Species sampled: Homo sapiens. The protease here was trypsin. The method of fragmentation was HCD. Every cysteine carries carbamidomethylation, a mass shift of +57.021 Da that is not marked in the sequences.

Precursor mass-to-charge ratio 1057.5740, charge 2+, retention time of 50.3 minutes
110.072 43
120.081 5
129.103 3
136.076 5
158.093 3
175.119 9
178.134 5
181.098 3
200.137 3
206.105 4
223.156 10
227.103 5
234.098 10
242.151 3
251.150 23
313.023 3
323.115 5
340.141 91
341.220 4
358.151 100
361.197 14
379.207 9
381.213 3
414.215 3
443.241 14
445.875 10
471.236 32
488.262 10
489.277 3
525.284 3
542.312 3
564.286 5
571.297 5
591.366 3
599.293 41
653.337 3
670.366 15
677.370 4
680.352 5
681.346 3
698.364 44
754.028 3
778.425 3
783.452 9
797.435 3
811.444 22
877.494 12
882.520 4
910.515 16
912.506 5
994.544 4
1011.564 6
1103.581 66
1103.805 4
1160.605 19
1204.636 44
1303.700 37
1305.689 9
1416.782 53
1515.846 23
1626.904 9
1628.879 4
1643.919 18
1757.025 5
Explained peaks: y1 175.119; y4 564.286; y5 677.370; y6 778.425; y7 877.494; y9 1103.581; y10 1204.636; y11 1303.700; y12 1416.782; y13 1515.846; y14 1643.919; y15 1757.025; b3 358.151; b4 471.236; b5 599.293; b6 698.364; b7 811.444; b8 910.515; b9 1011.564; y1-NH3 158.093; y14-NH3 1626.904; b3-H2O 340.141; b6-H2O 680.352; b6-NH3 681.346; b9-NH3 994.544; a4 443.241; a5 571.297; a6 670.366; a7 783.452; a8 882.520; internal-HL-CO 223.156; internal-PE 227.103; internal-LQ 242.151; internal-HL 251.150; internal-LQV 341.220; internal-HLQ 379.207; internal-YHL 414.215; immonium H 110.072; immonium F 120.081; immonium Y 136.076
Leading candidate: GYHLQVLVTPEVTLFQNR (very strong, 99%)
Error: +0.7 ppm; Matched intensity: 86%; Bond coverage: 12 of 17; From protein: Cell surface glycoprotein CD200 receptor 1 (CD200R1, Q8TD46); Observed mass: 2113.133 Da; Order not fixed by the main ion series: G1-H3, P10-E11, F15-N17